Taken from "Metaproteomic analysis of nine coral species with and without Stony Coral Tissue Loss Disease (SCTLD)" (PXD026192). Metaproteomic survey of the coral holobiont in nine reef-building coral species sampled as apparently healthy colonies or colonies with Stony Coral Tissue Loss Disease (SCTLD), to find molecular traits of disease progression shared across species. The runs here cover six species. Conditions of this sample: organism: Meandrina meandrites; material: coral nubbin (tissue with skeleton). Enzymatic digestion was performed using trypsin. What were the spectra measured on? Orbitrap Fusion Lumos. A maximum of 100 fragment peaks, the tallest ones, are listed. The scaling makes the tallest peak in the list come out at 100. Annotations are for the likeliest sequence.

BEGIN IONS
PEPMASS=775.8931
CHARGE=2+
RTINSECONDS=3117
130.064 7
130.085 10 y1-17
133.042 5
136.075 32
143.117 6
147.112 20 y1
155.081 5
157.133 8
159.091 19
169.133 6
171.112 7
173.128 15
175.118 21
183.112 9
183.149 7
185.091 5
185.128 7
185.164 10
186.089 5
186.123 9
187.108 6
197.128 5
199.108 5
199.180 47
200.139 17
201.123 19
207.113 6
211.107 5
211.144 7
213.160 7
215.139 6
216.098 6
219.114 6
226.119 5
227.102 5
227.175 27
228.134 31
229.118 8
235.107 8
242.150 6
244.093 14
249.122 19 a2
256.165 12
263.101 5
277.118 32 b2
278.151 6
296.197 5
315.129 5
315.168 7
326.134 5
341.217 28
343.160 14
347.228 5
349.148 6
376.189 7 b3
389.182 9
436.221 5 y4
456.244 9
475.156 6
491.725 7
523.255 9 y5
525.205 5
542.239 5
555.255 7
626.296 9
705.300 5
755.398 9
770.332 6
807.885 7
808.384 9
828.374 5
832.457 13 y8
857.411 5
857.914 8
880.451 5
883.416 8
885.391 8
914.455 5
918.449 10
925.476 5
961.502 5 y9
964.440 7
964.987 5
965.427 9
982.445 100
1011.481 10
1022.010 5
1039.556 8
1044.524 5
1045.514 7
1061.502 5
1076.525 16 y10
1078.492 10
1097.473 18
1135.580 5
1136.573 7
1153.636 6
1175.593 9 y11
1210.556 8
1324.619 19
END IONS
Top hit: FEVVDEPIVSVCSK
Reliability: highly likely, 90%
Elemental formula: C69H111N15O23S | Intensity explained: 14% | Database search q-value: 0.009 | Neutral mass: 1549.772 Da